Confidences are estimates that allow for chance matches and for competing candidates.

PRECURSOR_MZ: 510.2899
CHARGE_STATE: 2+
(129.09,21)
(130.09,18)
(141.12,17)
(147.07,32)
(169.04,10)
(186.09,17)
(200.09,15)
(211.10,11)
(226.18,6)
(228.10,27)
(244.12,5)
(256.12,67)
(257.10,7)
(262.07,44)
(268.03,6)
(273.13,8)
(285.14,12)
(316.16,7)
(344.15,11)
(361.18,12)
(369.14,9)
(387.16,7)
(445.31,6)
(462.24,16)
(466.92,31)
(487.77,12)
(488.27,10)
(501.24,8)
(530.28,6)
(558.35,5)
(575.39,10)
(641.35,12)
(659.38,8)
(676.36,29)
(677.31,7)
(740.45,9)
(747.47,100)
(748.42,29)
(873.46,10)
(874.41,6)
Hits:
1. SK[+57.0215]ATLTVDK 90%
Chemical formula: C43H78N12O16; Calculated mass: 1018.5659 Da; Matched intensity: 73%; Bonds covered: 8 of 8; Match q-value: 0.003; Neutral mass: 1018.565 Da
Fragment ions: 747.47 = y7+; 256.12 = b2-NH3+; 262.07 = y2+; 147.07 = y1+; 466.92 = y8++; 748.42 = y7+ isotope; 676.36 = y6+; 129.09 = y1-H2O+; 462.24 = y4+; 641.35 = b6-H2O+; 361.18 = y3+; 344.15 = b3+; 575.39 = y5+; 873.46 = b8+; 740.45 = b7-H2O+; 659.38 = b6+; 273.13 = b2+; 501.24 = precursor-H2O++; 316.16 = a3+; 677.31 = y6+ isotope; 445.31 = b4+; 874.41 = b8+ isotope; 530.28 = a5+; 558.35 = b5+; 244.12 = y2-H2O+

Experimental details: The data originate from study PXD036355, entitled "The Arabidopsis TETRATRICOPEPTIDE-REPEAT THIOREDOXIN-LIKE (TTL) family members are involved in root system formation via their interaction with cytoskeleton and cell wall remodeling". Sample source (organism): Arabidopsis thaliana. The protease used was trypsin. Spectra from Orbitrap Fusion. Expect fragment mass errors of up to 0.5 m/z.